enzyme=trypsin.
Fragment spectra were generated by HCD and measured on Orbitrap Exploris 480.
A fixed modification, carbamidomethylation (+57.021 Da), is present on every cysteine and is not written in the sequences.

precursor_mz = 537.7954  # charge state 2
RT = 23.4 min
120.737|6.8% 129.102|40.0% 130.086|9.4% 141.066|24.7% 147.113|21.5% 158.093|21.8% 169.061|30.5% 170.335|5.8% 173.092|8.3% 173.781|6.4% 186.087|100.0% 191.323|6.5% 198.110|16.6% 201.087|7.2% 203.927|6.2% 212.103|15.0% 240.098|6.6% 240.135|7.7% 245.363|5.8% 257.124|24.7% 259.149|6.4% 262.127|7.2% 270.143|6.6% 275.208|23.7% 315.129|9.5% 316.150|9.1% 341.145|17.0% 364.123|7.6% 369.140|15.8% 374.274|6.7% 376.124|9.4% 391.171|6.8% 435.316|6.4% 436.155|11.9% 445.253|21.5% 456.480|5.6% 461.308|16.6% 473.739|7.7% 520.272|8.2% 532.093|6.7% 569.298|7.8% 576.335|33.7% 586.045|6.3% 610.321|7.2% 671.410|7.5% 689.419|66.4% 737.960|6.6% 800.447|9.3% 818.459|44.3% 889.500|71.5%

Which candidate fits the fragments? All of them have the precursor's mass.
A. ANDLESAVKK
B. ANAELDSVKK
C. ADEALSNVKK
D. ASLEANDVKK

B - ANAELDSVKK. b and y ions matched in the spectrum: 6 for A, 11 for B, 3 for C and 3 for D.

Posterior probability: 0.99
Peak identities: y1 at 147.113; y2 at 275.208; y3 at 374.274; y4 at 461.308; y5 at 576.335; y6 at 689.419; y7 at 818.459; y8 at 889.500; y8(2+) at 445.253; b2 at 186.087; b3 at 257.124; y1-H2O at 129.102; y1-NH3 at 130.086; y6-H2O at 671.410; y7-H2O at 800.447; b2-NH3 at 169.061; b3-NH3 at 240.098; b4-NH3 at 369.140; a2 at 158.093; internal-AE-CO at 173.092; internal-AE at 201.087; internal-NAE at 315.129; internal-LDS at 316.150